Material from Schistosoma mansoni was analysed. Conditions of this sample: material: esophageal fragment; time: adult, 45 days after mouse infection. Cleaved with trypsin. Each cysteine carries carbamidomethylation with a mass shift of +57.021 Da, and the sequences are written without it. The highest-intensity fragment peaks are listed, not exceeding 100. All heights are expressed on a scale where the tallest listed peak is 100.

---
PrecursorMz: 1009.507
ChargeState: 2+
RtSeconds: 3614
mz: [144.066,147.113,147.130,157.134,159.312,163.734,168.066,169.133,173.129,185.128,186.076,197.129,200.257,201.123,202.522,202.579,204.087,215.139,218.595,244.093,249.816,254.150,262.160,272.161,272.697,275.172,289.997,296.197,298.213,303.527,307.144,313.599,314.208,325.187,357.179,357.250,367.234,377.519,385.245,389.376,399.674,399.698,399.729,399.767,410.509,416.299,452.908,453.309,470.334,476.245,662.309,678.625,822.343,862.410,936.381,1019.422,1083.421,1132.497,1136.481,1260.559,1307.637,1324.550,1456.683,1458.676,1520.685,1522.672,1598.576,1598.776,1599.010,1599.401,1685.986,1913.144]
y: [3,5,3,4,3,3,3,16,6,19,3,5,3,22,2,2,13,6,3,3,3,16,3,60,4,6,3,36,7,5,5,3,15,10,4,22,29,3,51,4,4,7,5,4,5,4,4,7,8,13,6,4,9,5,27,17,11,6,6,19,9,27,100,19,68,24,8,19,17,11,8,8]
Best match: ISLALPVGAIM[+15.9949]NCADNSGAK
How sure: 99%
Other contenders: none
Modified residues: oxidation on M11
Molecular formula: C84H144N24O29S2
Theoretical neutral mass: 2016.9972 Da
Bonds covered: 11 of 19
Organism: Schistosoma mansoni
Measured neutral mass: 2016.999 Da
Order not fixed by the main ion series: I1-S2, P6-I10, A14-D15, N16-S17, G18-A19
Peaks accounted for:
1456.683	y15-CH4SO
1520.685	y15
272.161	int SLA
385.245	b4
296.197	b3-H2O
367.234	b4-H2O
936.381	y9
357.250	a4
201.123	b2
1260.559	y13-CH4SO
1019.422	y10-CH4SO
254.150	int PVG
314.208	b3
476.245	y5
1083.421	y10
325.187	int PVGA
822.343	y8
298.213	int LAL
173.129	a2
662.309	y7
275.172	y3
147.113	y1